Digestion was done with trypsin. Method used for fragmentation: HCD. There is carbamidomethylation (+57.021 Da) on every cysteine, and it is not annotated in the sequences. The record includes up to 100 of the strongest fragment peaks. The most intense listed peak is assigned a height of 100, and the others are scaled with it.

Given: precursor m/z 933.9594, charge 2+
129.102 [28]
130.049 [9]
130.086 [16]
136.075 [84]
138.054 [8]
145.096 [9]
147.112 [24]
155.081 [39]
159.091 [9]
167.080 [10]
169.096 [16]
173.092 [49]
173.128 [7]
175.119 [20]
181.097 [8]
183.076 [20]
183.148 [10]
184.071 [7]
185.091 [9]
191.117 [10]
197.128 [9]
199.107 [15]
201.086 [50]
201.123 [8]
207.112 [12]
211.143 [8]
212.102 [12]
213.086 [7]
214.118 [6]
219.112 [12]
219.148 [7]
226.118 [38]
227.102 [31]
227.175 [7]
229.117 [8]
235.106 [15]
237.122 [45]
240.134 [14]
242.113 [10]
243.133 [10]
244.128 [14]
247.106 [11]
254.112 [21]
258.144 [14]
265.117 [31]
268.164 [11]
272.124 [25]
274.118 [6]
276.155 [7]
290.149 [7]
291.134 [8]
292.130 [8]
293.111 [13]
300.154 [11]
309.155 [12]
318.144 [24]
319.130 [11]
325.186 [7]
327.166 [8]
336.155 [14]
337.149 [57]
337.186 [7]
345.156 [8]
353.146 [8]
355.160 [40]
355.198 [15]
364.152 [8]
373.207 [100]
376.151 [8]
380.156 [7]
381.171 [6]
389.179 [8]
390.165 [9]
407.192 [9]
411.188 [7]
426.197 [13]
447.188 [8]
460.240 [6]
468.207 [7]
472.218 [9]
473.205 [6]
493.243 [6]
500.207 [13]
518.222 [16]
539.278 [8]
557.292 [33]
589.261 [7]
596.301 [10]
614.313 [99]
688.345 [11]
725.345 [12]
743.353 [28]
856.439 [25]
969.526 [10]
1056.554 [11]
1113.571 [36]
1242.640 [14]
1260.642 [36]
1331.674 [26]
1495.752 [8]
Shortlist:
- EAATYAFGSILEGPSPEK, probability 0.99
PTMs: none
Error: -0.2 ppm
Intensity explained: 72%
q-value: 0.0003
Neutral mass: 1865.904 Da
Order not shown by the fragments: E1-A2, T4-Y5
Annotation:
147.112 → y1
276.155 → y2
373.207 → y3
460.240 → y4
557.292 → y5
614.313 → y6
743.353 → y7
856.439 → y8
969.526 → y9
1056.554 → y10
1113.571 → y11
1260.642 → y12
1331.674 → y13
201.086 → b2
272.124 → b3
129.102 → y1-18
130.086 → y1-17
258.144 → y2-18
355.198 → y3-18
539.278 → y5-18
596.301 → y6-18
725.345 → y7-18
1242.640 → y12-18
183.076 → b2-18
254.112 → b3-18
355.160 → b4-18
518.222 → b5-18
589.261 → b6-18
173.092 → a2
244.128 → a3
155.081 → int GP
167.080 → int PS-18
173.128 → int SI-28
185.091 → int PS
191.117 → int AF-28
199.107 → int PE-28
201.123 → int SI
207.112 → int YA-28
219.112 → int AF
227.102 → int PE
227.175 → int IL
235.106 → int YA
237.122 → int TY-28
242.113 → int GPS
243.133 → int LE
247.106 → int TY-18
265.117 → int TY
274.118 → int FGS-18
292.130 → int FGS
300.154 → int LEG
318.144 → int ATY-18
336.155 → int ATY
407.192 → int AATY
411.188 → int PSPE
136.075 → imm. Y